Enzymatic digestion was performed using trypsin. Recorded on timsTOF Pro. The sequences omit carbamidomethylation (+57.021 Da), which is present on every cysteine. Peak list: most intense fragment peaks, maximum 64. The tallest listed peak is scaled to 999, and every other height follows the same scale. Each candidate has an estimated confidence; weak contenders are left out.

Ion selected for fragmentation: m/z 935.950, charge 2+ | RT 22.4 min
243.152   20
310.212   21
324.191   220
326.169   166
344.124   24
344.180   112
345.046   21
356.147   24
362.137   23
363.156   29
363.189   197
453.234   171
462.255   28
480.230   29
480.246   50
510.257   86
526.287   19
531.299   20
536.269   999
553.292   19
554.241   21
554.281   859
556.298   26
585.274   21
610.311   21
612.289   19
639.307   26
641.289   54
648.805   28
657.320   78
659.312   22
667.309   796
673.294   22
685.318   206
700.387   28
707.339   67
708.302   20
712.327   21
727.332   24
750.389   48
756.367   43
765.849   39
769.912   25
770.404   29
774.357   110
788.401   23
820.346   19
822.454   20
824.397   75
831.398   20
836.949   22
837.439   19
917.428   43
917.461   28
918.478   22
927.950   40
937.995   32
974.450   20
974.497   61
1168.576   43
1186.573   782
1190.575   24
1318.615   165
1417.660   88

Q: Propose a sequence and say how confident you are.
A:
1. (pyro)-QVIETMPDGPINMVDTK (confidence 99%)

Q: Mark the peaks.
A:
363.19,y3 +DTK
462.26,y4 +V
707.34,y6 +NM
974.50,y9 +GPI
1186.57,y11 +PD
659.31,y12++ +M
774.36,y14++ +ET
324.19,b3 +(pyro)-QVI
453.23,b4 +E
554.28,b5 +T
685.32,b6 +M
1168.58,y11-H2O
585.27,y11-NH3++
765.85,y14-NH3++
536.27,b5-H2O
667.31,b6-H2O
526.29,a5
326.17,int IET-H2O
344.12,int MPD
344.18,int IET
362.14,int ETM
480.25,int PDGPI

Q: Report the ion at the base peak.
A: Peak at m/z 536.269, assigned b5-H2O: the first 5 residues (QVIET), charge 1+ after loss of water.